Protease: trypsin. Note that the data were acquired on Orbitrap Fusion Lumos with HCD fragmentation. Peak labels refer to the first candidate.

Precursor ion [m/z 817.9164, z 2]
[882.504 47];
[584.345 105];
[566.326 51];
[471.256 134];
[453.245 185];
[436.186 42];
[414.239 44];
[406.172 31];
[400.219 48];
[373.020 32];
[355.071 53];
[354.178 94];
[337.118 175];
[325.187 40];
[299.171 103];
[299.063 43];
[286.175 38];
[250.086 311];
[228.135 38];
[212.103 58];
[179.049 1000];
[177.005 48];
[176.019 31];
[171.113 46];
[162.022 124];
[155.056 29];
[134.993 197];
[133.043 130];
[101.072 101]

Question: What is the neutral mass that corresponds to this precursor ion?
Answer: Neutral mass: 1633.818 Da; formula: (m/z − 1.00728) × 2.

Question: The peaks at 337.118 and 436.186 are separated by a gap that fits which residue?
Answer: Peak-to-peak difference 99.068; matches valine (V), residue mass 99.068.

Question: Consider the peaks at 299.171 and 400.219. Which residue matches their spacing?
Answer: A gap of 101.048 fits threonine (T), residue mass 101.048.

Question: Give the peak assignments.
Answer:
179.049 → y1
250.086 → y2
337.118 → y3
436.186 → y4
171.113 → b2
299.171 → b3
400.219 → b4
471.256 → b5
584.345 → b6
882.504 → b10
453.245 → b5-H2O
566.326 → b6-H2O
228.135 → internal-VQ
286.175 → internal-TAI
101.072 → immonium Q
133.043 → immonium C(cam)

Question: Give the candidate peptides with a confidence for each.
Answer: AVQTAILGGAMSVVSAC(cam) (99%)

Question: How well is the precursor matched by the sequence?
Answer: The m/z calculates to 817.9157, so the error is +0.9 ppm.

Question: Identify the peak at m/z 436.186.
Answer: It is y4 at m/z 436.186: the last 4 residues (VSAC), charge 1+.